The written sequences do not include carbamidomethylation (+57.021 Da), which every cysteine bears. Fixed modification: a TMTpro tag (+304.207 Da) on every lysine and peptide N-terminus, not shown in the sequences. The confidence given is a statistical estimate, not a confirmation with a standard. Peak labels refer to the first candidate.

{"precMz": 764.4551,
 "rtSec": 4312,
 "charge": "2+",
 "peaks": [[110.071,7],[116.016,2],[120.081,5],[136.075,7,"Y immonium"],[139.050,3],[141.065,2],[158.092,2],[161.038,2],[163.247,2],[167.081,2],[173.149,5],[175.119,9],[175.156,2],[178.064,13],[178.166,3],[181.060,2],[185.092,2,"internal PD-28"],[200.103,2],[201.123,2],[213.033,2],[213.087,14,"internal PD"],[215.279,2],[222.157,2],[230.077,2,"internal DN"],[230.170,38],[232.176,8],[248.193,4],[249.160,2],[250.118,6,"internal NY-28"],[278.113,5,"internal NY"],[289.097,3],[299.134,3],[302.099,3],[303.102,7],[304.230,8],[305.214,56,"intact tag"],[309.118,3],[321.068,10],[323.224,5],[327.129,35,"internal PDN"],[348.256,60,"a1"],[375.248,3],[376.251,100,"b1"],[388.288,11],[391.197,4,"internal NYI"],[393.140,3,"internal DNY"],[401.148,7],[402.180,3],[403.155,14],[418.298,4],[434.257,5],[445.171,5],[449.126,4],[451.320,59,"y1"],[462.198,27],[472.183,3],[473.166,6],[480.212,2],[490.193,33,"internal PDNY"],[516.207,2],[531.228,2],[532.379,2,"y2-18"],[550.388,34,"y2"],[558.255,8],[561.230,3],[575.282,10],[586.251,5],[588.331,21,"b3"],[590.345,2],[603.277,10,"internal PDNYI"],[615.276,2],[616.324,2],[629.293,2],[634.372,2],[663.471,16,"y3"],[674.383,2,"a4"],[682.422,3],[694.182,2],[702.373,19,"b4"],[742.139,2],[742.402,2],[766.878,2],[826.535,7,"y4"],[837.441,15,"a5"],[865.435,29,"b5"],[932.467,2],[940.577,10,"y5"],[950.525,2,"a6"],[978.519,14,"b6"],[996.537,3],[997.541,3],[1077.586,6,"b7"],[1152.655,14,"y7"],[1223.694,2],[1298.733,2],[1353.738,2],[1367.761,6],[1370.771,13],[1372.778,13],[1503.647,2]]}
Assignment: APDNYIVK - 0.99
Chemical formula: C58[13C]14H116N12[15N]4O19
Explained intensity: 63%
Source protein: ATP-dependent RNA helicase DDX1 (Ddx1, Q91VR5)
Protein positions: 261-268
Organism: Mus musculus
Measured neutral mass: 1526.896 Da
Stretches of unproven order: P2-D3

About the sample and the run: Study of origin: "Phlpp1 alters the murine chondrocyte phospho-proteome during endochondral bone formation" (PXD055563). Species of origin: Mus musculus. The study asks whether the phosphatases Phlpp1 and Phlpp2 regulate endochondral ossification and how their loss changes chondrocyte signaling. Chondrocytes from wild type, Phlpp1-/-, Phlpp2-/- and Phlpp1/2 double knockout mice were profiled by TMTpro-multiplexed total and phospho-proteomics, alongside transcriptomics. Sample details: material: chondrocytes; extract: total protein (unenriched); fraction: 06. Protein digestion was performed with trypsin. Instrument | Orbitrap Fusion Lumos.